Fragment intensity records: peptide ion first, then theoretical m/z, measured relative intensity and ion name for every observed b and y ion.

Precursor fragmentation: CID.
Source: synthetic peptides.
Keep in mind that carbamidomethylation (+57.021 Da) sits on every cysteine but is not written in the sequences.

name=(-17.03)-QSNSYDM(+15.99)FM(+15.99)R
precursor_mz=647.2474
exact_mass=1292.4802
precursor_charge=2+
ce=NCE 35
m/z, intensidade, atribuição
199.071, 1, b2
313.114, 10, b3
322.154, 13, y2
400.146, 22, b4
447.678, 2, y6++
469.223, 29, y3
491.194, 12, y7++
548.215, 22, y8++
563.210, 14, b5
591.731, 6, y9++
616.258, 71, y4
678.237, 8, b6
731.285, 100, y5
825.272, 15, b7
894.348, 29, y6
972.340, 10, b8
981.380, 14, y7
1119.376, 21, b9

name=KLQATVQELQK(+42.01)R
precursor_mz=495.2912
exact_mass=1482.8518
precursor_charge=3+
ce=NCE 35
m/z, intensidade, atribuição
175.119, 5, y1
237.145, 4, y3++
242.186, 5, b2
293.687, 18, y4++
321.203, 4, b6++
345.224, 24, y2
358.208, 10, y5++
370.245, 13, b3
385.232, 25, b7++
422.238, 31, y6++
441.282, 14, b4
449.753, 42, b8++
471.772, 11, y7++
473.283, 100, y3
506.295, 21, b9++
522.296, 3, y8++
542.330, 14, b5
557.814, 9, y9++
570.325, 18, b10++
586.367, 33, y4
621.844, 2, y10++
641.398, 35, b6
655.377, 15, b11++
678.386, 3, y11++
715.410, 39, y5
769.457, 11, b7
843.468, 5, y6
898.499, 21, b8
1011.583, 3, b9

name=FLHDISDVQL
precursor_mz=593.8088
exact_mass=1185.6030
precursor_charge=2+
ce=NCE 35
m/z, intensidade, atribuição
260.160, 10, y2
359.229, 2, y3
398.219, 2, b3
414.698, 2, b7++
463.733, 2, y8++
464.232, 20, b8++
474.256, 1, y4
513.246, 1, b4
520.275, 9, y9++
528.261, 100, b9++
561.288, 4, y5
626.330, 7, b5
713.362, 4, b6
828.389, 12, b7
927.457, 35, b8
1055.516, 6, b9

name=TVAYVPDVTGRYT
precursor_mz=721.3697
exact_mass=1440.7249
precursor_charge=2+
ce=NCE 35
m/z, intensidade, atribuição
272.160, 3, b3
435.224, 8, b4
454.727, 3, y8++
496.251, 3, y4
504.261, 1, y9++
534.292, 19, b5
580.309, 2, b11++
585.793, 1, y10++
597.299, 5, y5
621.312, 8, y11++
661.841, 9, b12++
696.367, 2, y6
845.440, 3, b8
908.447, 100, y8
946.488, 2, b9
1007.516, 14, y9
1159.611, 3, b11
1170.579, 6, y10
1241.616, 8, y11

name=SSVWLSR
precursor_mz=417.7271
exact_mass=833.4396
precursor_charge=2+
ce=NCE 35
m/z, intensidade, atribuição
175.119, 26, y1
262.151, 20, y2
274.140, 11, b3
374.211, 3, y6++
375.235, 36, y3
460.219, 15, b4
561.314, 100, y4
573.303, 9, b5
660.335, 37, b6

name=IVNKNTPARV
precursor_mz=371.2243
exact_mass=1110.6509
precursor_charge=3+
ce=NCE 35
m/z, intensidade, atribuição
213.160, 25, b2
221.642, 16, y4++
272.166, 2, y5++
327.203, 14, b3
335.698, 15, b6++
345.224, 4, y3
384.224, 2, b7++
442.277, 44, y4
450.257, 100, y8++
455.298, 1, b4
499.791, 20, y9++
543.325, 1, y5
569.341, 2, b5
657.368, 1, y6
670.388, 4, b6

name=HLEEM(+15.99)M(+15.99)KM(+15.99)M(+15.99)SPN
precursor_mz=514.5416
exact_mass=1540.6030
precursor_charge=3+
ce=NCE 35
m/z, intensidade, atribuição
230.114, 38, y2
251.150, 3, b2
317.146, 7, y3
328.639, 5, b5++
370.159, 2, y6++
380.193, 2, b3
402.157, 6, b6++
443.677, 5, y7++
466.204, 7, b7++
539.722, 3, b8++
581.716, 4, y9++
611.216, 3, y5
613.240, 17, b9++
656.271, 100, b5
705.282, 2, b11++
739.311, 4, y6
803.306, 4, b6
886.347, 1, y7